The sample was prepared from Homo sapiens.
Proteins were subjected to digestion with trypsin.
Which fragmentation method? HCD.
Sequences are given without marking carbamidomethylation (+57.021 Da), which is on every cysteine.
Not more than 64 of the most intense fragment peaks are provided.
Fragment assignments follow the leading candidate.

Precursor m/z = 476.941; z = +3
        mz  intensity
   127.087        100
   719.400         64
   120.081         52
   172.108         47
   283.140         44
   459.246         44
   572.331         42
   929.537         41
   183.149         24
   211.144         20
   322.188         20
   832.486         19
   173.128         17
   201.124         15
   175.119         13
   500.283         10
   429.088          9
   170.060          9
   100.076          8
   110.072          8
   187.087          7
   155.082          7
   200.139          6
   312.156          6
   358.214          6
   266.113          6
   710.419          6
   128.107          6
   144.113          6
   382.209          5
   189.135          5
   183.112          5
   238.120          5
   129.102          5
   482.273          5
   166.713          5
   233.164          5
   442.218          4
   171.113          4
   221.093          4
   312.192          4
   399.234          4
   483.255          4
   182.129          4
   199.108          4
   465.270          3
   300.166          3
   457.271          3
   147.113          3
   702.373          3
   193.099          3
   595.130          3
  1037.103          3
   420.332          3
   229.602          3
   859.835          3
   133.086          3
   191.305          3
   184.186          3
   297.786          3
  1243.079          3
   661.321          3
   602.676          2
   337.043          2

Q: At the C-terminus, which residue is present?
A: Arginine, R.

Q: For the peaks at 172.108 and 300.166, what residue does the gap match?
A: Observed 128.058, residue mass 128.059, matched to glutamine (Q).

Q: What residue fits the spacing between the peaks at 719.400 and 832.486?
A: Peak-to-peak difference 113.086; matches leucine or isoleucine (L/I), residue mass 113.084.

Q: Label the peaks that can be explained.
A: 719.400 (y5); 120.081 (immonium F); 172.108 (b1); 283.140 (b2-NH3); 459.246 (y3); 572.331 (y4); 929.537 (y7); 183.149 (PL-CO internal); 211.144 (PL internal); 322.188 (y2); 832.486 (y6); 173.128 (VT-CO internal); 201.124 (VT internal); 175.119 (y1); 500.283 (b4); 110.072 (immonium H); 358.214 (PLF internal); 710.419 (b6); 144.113 (a1); 382.209 (b3-NH3); 183.112 (VT-H2O internal); 482.273 (b4-H2O); 442.218 (y3-NH3); 171.113 (TP-CO internal); 312.192 (TPL internal); 399.234 (b3); 483.255 (b4-NH3); 199.108 (TP internal); 465.270 (y7++); 300.166 (b2); 702.373 (y5-NH3)

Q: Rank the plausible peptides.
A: (carb)-KQVTPLFIHFR - 99%

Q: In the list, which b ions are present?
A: b1, b2, b3, b4 and b6.

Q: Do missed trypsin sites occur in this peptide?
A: 1, on the C-terminal side of K1.

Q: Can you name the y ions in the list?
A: y1, y2, y3, y4, y5, y6 and y7.